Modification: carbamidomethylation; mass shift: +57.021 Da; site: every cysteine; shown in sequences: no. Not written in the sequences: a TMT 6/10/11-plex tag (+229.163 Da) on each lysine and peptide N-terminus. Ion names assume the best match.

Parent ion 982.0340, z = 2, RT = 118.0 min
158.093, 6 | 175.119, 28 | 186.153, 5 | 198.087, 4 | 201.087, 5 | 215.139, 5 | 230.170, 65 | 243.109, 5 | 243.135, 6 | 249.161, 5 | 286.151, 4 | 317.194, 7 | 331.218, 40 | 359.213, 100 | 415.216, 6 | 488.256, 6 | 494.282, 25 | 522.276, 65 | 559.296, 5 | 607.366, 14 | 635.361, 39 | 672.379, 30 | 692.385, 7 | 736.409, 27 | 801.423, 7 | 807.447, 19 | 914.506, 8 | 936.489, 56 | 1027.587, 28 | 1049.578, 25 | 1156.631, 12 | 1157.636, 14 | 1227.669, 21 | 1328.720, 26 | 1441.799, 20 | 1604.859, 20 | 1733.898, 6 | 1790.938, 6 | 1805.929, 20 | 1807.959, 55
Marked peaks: y1-NH3 = 158.093 | y1 = 175.119 | internal-AE = 201.087 | internal-LT = 215.139 | whole tag = 230.170 | internal-AGN = 243.109 | internal-EI = 243.135 | y3 = 317.194 | a1 = 331.218 | b1 = 359.213 | internal-LTAE = 415.216 | y5 = 488.256 | a2 = 494.282 | b2 = 522.276 | y6 = 559.296 | a3 = 607.366 | b3 = 635.361 | y7 = 672.379 | b4 = 736.409 | y8 = 801.423 | b5 = 807.447 | y9 = 914.506 | b6 = 936.489 | y10 = 1027.587 | b7 = 1049.578 | y11 = 1156.631 | y11 iso1 = 1157.636 | y12 = 1227.669 | y13 = 1328.720 | y14 = 1441.799 | y15 = 1604.859
Proposed peptide: EYLTAEILELAGNAAR, probability 0.99
Modifications: only the fixed ones; Formula: C84[13C]4H144N21[15N]O28; Calculated monoisotopic mass: 1962.0625 Da; Explained intensity: 87%; Bond coverage: 13 of 15; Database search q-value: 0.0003; Measured neutral mass: 1962.053 Da; Peptide ends: one end was not made by the enzyme

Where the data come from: The material is from Danio rerio. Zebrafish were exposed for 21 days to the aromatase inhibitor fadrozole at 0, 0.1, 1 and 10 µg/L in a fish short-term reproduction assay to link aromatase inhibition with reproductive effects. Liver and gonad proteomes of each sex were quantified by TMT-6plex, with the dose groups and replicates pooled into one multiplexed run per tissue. Sample details: material: liver; time: 21 days exposure. The digestion used trypsin. MS/MS acquired on Q Exactive.